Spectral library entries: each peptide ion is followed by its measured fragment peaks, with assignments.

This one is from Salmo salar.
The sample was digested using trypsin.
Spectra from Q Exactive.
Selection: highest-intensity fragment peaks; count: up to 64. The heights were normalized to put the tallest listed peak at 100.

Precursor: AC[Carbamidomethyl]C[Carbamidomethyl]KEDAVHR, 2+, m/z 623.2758
154.239,17
175.119,100 (y1+)
191.824,21
198.425,18
200.103,33
240.136,18
312.179,28 (y2+)
324.002,19
332.096,20
362.133,19
482.284,91 (y4+)
587.760,35 (y9++)
597.316,33 (y5+)
666.795,89
669.708,26
685.251,23
751.851,76
854.450,27 (y7+)
1014.475,43 (y8+)
Conf.: 99%